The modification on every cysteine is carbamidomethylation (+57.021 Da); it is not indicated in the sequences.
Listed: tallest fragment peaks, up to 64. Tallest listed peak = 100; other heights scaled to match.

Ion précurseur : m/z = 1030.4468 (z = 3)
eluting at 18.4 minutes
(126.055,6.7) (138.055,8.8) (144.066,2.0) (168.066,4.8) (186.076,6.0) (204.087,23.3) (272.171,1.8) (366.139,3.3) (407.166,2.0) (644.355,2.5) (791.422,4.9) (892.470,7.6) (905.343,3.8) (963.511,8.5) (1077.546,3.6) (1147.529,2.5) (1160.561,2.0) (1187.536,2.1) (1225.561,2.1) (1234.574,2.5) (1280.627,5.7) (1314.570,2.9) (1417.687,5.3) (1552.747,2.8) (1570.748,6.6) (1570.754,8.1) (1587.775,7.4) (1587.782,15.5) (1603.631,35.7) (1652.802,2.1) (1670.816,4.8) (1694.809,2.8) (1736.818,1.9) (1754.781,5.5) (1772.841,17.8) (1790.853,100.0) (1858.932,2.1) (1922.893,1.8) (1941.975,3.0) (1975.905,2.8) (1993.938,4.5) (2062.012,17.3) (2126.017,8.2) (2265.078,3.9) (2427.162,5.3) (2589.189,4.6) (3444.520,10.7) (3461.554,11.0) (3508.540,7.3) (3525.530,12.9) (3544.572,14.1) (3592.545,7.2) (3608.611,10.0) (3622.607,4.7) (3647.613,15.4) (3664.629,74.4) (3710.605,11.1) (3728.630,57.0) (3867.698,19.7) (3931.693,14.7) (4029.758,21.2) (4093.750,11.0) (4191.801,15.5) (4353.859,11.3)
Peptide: EMLHN(HexNAc5Hex3)ATFCLVPR
Reliability: 90%
Formula: C127H205N25O59S2; Error: -2.1 ppm; Matched intensity: 27%; Backbone bonds with an ion: 6 of 12; Neutral mass: 3088.319 Da
Assigned peaks: HexNAc fragment 138.055, HexNAc fragment 144.066, HexNAc-2H2O 168.066, HexNAc-H2O 186.076, HexNAc 204.087, y2+ 272.171, HexHexNAc 366.139, y5+ 644.355, y6+ 791.422, y7+ 892.470, y8+ 963.511, y9+ 1077.546, Y0+ 1587.775, Y1+ 1790.853, Y2+ 1993.938

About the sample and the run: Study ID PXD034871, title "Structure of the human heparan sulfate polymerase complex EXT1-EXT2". Species sampled: Homo sapiens. Purified EXT1-EXT2 complex separated by SDS-PAGE, in-gel trypsin digestion; nanoLC (Reprosil C18, 50 min gradient) coupled to Q Exactive Plus, data-dependent top-10 HCD, positive mode. Sample conditions: strain: FreeStyle 293-F; material: purified recombinant protein complex (EXT1-EXT2); genotype: co-expression of N-terminally truncated EXT1 and EXT2 (His-tagged, secreted); extract: in-gel trypsin digest. Digestion of the proteins employed trypsin.